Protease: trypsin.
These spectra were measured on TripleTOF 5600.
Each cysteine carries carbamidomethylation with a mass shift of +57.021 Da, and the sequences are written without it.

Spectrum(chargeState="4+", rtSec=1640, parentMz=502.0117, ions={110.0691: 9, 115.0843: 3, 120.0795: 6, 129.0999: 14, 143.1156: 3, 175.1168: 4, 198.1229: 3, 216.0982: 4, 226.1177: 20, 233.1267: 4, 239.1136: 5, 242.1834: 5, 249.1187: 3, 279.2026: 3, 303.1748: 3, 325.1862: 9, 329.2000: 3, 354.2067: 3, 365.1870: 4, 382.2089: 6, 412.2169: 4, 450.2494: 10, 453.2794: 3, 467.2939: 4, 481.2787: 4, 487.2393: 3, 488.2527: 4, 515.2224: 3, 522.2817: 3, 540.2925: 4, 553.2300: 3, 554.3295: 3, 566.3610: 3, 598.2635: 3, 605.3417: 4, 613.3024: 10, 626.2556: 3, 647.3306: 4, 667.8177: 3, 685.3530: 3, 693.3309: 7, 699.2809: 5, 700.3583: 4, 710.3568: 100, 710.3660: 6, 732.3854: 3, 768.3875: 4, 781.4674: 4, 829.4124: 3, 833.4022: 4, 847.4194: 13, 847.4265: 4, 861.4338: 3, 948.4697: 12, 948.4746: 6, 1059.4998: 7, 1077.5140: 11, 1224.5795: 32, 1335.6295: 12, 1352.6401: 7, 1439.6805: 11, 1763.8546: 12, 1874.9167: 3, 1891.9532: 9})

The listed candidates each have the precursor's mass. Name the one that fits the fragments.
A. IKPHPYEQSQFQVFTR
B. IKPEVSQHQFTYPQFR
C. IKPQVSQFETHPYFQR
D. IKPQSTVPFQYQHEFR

C, namely IKPQVSQFETHPYFQR. Compare the matched b and y ions: 4 for A, 6 for B, 17 for C and 7 for D.

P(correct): 0.99
Fragment assignments: 1224.58 (y9); 226.12 (PQ internal); 847.42 (y6); 1335.63 (y10-NH3); 1763.85 (y14); 948.47 (y7); 1439.68 (y11); 1077.51 (y8); 450.25 (y3); 613.30 (y4); 110.07 (immonium H); 1891.95 (y15); 325.19 (PQV internal); 693.33 (y5-NH3); 1352.64 (y10); 1059.50 (y8-H2O); 120.08 (immonium F); 710.37 (y5); 239.11 (TH internal); 242.18 (b2); 412.22 (PQVS internal); 175.12 (y1); 781.47 (b7); 467.29 (b4); 216.10 (SQ internal); 1874.92 (y15-NH3); 453.28 (KPQV internal); 667.82 (y10-H2O²⁺); 515.22 (FETH internal); 566.36 (b5); 198.12 (PQ-CO internal); 303.17 (y2)